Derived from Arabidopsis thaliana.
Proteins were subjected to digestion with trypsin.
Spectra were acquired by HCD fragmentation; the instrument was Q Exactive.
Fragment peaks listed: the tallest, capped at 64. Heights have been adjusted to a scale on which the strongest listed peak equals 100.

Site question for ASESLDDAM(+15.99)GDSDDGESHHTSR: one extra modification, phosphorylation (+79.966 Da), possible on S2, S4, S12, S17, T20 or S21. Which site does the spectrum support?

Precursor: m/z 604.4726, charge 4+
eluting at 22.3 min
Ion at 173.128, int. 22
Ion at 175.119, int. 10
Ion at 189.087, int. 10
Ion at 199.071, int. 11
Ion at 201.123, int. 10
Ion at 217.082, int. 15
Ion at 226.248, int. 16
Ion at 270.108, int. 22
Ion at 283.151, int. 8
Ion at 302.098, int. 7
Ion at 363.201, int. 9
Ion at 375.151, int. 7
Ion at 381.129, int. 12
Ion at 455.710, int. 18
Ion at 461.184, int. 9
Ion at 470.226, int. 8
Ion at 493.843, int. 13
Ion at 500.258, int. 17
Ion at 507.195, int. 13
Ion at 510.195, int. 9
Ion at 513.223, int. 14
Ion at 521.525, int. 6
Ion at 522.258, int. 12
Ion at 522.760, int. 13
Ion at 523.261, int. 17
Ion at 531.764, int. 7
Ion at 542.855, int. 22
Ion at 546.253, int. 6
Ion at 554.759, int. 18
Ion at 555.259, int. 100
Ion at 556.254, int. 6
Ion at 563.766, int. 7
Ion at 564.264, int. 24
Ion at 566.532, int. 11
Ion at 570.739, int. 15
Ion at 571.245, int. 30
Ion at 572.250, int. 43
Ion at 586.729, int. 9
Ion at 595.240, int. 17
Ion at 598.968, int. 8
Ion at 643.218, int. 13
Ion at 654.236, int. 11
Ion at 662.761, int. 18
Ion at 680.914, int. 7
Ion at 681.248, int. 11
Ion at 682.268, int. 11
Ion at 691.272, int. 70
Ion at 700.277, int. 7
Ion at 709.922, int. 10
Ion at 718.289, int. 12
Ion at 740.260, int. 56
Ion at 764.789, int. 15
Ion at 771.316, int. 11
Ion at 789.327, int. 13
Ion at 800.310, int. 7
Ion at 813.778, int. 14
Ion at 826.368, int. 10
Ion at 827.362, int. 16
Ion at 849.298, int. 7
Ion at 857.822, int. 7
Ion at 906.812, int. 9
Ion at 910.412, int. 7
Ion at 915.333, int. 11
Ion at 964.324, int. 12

Compatible with y8^2 at 455.710, y9^2 at 513.223 and y10^2 at 570.739: S12. Not compatible: S17. The signal assigned to y14^3 at 542.855, y13^2 at 740.260 and y14^2 at 813.778 is compatible with S12 and not with S4. Fits S12, not T20: y8^2 at 455.710, y4 at 500.258 and y10^2 at 570.739. The modification sits at S12, so the peptide is ASESLDDAM(+15.99)GDS(+79.97)DDGESHHTSR.

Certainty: 0.99
Annotation: [(173.13, "internal-SL-CO"), (175.12, "y1"), (189.09, "internal-TS"), (199.07, "internal-SE-H2O"), (201.12, "internal-SL"), (217.08, "internal-SE"), (270.11, "b3-H2O"), (302.10, "internal-DDA"), (363.20, "y3"), (375.15, "b4"), (455.71, "y8^2"), (470.23, "b5-H2O"), (493.84, "y13^3"), (500.26, "y4"), (513.22, "y9^2"), (542.86, "y14^3"), (566.53, "y15^3"), (570.74, "y10^2"), (643.22, "y17^3"), (654.24, "y11^2"), (662.76, "y12-H3PO4^2"), (680.91, "y18^3"), (681.25, "y18^3 13C"), (691.27, "y13-H3PO4^2"), (700.28, "b7-H2O"), (709.92, "y19^3"), (718.29, "b7"), (740.26, "y13^2"), (764.79, "y14-H3PO4^2"), (771.32, "b8-H2O"), (789.33, "b8"), (800.31, "y15-H3PO4^2"), (813.78, "y14^2"), (849.30, "y15^2"), (857.82, "y16-H3PO4^2"), (906.81, "y16^2"), (910.41, "y8"), (915.33, "y17-H3PO4^2"), (964.32, "y17^2")]